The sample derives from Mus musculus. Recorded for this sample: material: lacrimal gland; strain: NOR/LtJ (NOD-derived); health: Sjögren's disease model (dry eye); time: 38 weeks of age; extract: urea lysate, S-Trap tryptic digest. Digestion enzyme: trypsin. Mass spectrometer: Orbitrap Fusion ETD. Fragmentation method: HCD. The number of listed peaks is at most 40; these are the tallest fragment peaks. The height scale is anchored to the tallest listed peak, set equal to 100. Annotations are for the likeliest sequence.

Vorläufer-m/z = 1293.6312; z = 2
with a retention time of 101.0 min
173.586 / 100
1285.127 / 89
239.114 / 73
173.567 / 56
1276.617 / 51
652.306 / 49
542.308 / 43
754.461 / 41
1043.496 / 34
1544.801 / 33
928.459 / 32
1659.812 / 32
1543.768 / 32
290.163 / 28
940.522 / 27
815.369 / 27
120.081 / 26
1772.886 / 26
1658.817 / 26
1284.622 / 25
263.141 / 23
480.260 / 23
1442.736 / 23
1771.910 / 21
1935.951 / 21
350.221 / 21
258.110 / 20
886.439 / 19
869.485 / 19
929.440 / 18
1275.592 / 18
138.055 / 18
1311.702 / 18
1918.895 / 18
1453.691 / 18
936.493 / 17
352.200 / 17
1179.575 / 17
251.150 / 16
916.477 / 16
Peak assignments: 239.114 [b2], 352.200 [b3], 480.260 [b4], 542.308 [y5], 652.306 [b6], 754.461 [y7], 815.369 [b7], 869.485 [y8], 886.439 [y16(2+)], 928.459 [b8], 940.522 [y9], 1043.496 [b9], 1275.592 [b11], 1284.622 [parent-H2O(2+)], 1285.127 [parent-NH3(2+)], 1311.702 [y12], 1442.736 [y13], 1543.768 [y14], 1658.817 [y15], 1659.812 [y15 iso1], 1771.910 [y16]
Leading candidate: HTIQGDYIDTMEEIADLVGVRPN, probability 99%
Formula: C111H176N30O39S; Precursor error: +1.8 ppm; Matched intensity: 56%; Precursor neutral mass: 2585.248 Da; Specificity: one end was not made by the enzyme; Residues the ladder does not order: H1-T2, G5-D6, E12-I14, L17-V18, G19-N23